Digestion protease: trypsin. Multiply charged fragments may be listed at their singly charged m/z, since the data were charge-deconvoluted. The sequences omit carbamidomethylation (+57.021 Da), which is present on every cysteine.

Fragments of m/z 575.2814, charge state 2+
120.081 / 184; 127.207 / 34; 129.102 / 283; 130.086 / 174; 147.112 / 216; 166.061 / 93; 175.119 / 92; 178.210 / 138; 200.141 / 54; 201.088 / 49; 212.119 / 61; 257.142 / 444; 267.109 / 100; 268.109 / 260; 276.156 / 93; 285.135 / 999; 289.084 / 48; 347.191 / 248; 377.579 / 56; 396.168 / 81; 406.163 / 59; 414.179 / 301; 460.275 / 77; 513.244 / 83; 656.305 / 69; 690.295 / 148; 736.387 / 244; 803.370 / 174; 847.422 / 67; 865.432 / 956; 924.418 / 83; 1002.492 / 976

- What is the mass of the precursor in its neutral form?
  Take the m/z, subtract 1.00728, multiply what remains by 2, and you get 1148.548 Da.

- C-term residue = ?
  K, that is, lysine.

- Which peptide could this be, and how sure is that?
  FHEFEIAEK (0.99)

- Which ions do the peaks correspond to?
  y1 147.112
y2 276.156
y3 347.191
y4 460.275
y6 736.387
y7 865.432
y8 1002.492
b2 285.135
b3 414.179
b5 690.295
b6 803.370
y1-H2O 129.102
y1-NH3 130.086
y7-H2O 847.422
b3-H2O 396.168
a2 257.142
AE internal 201.088
HE internal 267.109
EFE internal 406.163
imm F 120.081

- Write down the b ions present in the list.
  b2, b3, b5 and b6.

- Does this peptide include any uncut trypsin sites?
  Zero missed sites.

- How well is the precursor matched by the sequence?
  The theoretical value, m/z 575.2824, yields a relative error of -1.7 ppm.